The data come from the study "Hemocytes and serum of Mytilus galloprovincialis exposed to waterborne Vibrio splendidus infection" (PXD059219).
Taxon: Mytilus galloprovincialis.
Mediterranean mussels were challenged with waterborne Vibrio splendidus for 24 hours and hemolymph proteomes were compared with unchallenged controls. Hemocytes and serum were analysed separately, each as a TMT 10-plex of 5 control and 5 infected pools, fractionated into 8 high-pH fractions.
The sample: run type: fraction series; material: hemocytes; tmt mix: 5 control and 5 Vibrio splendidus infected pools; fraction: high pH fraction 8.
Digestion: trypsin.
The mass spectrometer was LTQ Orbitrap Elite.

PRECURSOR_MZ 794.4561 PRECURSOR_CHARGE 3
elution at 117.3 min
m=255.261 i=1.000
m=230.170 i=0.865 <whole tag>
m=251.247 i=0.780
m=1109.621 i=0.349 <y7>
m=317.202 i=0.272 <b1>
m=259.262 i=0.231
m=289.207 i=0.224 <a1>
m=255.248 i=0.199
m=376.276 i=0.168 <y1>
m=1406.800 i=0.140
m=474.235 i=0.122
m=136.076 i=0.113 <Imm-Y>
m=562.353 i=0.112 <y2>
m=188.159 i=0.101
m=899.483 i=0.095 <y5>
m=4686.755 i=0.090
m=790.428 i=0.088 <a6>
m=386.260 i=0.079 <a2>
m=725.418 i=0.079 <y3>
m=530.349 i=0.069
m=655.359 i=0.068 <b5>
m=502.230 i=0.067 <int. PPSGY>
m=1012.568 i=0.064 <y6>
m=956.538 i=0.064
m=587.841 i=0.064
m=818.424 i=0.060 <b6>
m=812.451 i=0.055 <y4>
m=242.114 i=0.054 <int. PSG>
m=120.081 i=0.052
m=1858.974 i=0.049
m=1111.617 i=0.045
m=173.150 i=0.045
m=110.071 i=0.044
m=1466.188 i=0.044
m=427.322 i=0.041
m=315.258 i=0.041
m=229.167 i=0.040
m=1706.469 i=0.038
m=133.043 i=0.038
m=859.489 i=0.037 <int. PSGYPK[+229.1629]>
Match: [+229.1629]-SPPSGYPK[+229.1629]PISSYWK[+229.1629]
Confidence in the match: secure, 99%
Modifications: a TMT 6/10/11-plex tag on the N-terminus, a TMT 6/10/11-plex tag on K8 and a TMT 6/10/11-plex tag on K15
Molecular formula: C105[13C]12H176N21[15N]3O28
Precursor error: +2.7 ppm
Matched intensity: 46%